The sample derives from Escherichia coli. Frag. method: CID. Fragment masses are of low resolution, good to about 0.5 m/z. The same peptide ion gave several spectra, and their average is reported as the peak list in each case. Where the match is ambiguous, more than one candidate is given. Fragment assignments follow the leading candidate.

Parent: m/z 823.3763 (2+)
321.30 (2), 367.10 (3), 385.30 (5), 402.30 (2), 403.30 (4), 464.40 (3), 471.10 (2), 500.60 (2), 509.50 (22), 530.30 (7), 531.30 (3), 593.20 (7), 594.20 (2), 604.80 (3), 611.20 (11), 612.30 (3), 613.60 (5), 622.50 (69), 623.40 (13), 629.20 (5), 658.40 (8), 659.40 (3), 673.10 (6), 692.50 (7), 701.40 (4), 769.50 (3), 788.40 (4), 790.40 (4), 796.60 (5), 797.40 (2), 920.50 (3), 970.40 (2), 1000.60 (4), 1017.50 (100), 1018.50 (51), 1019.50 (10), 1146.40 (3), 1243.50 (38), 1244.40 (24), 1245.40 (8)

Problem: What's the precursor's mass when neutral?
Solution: 1644.738 Da [(m/z − 1.00728) × 2].

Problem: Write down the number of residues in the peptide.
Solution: A total of 14 residues.

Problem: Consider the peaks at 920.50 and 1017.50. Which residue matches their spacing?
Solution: For a gap of 97.00, the match is proline (P), with residue mass 97.05.

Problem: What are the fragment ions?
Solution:
y3 402.30
y8++ 509.50
y4 530.30
y4 isotope 531.30
b6-H2O 611.20
b6-H2O isotope 612.30
y10++ 622.50
b6 629.20
y5 658.40
y5 isotope 659.40
y12++ 701.40
y6-NH3 788.40
y7 920.50
b9-H2O 970.40
y8 1017.50
y8 isotope 1018.50
y9 1146.40
y10 1243.50

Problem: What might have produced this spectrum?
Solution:
1. EDGTPEPDFQQQVR | 99%

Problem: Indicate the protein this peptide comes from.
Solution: RutC family protein YjgH (yjgH, P39332), residues 41 to 54.